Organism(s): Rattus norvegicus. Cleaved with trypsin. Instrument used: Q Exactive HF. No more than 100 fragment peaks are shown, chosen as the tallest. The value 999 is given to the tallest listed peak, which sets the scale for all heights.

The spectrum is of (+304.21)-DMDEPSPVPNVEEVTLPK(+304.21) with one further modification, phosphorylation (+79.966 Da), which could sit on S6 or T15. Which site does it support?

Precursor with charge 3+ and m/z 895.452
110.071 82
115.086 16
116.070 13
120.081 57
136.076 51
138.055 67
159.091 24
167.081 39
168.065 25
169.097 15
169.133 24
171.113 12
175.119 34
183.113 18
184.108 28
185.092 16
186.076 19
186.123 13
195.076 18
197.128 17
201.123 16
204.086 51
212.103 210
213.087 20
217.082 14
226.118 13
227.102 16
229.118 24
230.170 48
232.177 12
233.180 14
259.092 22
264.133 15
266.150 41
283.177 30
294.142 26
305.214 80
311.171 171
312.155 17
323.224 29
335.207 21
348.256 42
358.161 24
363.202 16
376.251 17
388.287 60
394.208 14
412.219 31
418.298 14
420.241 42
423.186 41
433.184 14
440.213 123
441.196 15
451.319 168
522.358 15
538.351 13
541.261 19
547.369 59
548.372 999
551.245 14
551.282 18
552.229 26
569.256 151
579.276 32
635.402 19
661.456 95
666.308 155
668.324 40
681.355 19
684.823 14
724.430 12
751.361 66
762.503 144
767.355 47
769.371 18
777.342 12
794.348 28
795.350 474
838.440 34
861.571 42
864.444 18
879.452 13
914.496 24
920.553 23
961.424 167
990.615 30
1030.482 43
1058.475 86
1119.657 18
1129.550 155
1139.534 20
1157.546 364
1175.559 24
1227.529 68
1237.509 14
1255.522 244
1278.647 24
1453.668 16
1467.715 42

Checked against y4 at 762.503, y5 at 861.571 and b8 at 1255.522: S6 fits, no fit for T15. The location is S6: (+304.21)-DMDEPS(+79.97)PVPNVEEVTLPK(+304.21).

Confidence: 0.99
Ions assigned: y1 (451.319), y2 (548.372), y3 (661.456), y4 (762.503), y5 (861.571), y6 (990.615), y7 (1119.657), b1 (420.241), b2 (551.282), b3 (666.308), b4 (795.350), b8 (1255.522), b4-H2O (777.342), b6-H3PO4 (961.424), b7-H3PO4 (1058.475), b8-H3PO4 (1157.546), b8-H2O (1237.509), b11-H3PO4 (1467.715), a4 (767.355), a8 (1227.529), PV-CO internal (169.133), VT-H2O internal (183.113), PN-CO internal (184.108), PV internal (197.128), VT internal (201.123), PN internal (212.103), EP internal (227.102), VE internal (229.118), EE internal (259.092), VPN internal (311.171), VEE internal (358.161), PNVE internal (440.213), PNVEE internal (569.256), PNVEEV internal (668.324), whole tag (305.214)